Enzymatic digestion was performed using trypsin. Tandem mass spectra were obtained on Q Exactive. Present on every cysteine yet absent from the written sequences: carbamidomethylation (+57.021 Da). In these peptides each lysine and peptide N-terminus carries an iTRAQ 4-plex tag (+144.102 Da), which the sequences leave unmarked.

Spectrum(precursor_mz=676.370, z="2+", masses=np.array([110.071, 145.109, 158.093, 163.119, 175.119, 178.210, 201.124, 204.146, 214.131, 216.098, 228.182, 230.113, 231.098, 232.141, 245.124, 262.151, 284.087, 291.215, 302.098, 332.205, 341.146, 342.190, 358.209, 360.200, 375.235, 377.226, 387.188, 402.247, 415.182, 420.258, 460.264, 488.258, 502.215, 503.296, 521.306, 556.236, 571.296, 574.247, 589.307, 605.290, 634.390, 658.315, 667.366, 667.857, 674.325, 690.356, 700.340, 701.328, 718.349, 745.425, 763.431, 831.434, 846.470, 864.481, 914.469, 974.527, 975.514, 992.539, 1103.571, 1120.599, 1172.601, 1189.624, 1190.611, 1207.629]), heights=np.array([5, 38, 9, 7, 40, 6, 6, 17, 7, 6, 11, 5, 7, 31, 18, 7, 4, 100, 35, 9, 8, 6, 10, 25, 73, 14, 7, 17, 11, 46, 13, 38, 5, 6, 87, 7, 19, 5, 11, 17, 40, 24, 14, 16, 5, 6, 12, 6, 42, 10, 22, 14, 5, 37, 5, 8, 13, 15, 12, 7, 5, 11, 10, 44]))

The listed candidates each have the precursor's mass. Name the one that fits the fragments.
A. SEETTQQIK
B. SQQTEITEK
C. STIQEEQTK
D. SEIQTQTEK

B.

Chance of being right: 0.99
Explained peaks:
* 145.109 = intact tag
* 204.146 = a1
* 230.113 = internal QT
* 231.098 = internal TE
* 232.141 = b1
* 291.215 = y1
* 332.205 = a2
* 342.190 = b2-H2O
* 360.200 = b2
* 402.247 = y2-H2O
* 420.258 = y2
* 460.264 = a3
* 488.258 = b3
* 503.296 = y3-H2O
* 521.306 = y3
* 571.296 = b4-H2O
* 589.307 = b4
* 634.390 = y4
* 667.366 = p-H2O++
* 667.857 = p-NH3++
* 690.356 = a5
* 700.340 = b5-H2O
* 701.328 = b5-NH3
* 718.349 = b5
* 745.425 = y5-H2O
* 763.431 = y5
* 831.434 = b6
* 846.470 = y6-H2O
* 864.481 = y6
* 914.469 = b7-H2O
* 974.527 = y7-H2O
* 975.514 = y7-NH3
* 992.539 = y7
* 1103.571 = y8-NH3
* 1120.599 = y8